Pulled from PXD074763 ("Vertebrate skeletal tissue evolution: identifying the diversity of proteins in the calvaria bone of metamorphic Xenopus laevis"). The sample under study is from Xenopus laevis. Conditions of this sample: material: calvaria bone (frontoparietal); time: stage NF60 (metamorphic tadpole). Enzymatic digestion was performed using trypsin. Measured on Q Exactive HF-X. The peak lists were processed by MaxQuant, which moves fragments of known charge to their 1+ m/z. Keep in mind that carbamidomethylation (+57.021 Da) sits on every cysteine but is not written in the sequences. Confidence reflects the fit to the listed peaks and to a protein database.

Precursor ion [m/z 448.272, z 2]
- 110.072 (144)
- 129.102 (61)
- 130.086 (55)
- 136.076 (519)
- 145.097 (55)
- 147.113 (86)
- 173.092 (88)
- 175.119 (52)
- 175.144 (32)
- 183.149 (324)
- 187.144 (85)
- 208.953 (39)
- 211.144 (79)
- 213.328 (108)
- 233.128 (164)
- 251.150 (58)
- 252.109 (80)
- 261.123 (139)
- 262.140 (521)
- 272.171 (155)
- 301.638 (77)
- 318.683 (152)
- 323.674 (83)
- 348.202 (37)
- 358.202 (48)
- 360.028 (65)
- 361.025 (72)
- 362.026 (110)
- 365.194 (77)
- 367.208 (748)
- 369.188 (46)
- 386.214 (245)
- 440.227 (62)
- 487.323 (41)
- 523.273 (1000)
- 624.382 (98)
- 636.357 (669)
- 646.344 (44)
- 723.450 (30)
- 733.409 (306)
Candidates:
1) TAVHAGVIK | 0.98
Molecular formula: C40H70N12O11
Calculated mass: 894.5287 Da
Share of listed intensity explained: 11%
Bonds covered: 4 of 8
Order not shown by the fragments: T1-A2, A5-I8
Peak assignments: 110.07 (immonium H); 129.10 (y_1-H2O); 130.09 (y_1-NH3); 145.10 (a_2); 147.11 (y_1); 173.09 (b_2); 365.19 (int. VHAG); 487.32 (y_5); 624.38 (y_6); 723.45 (y_7)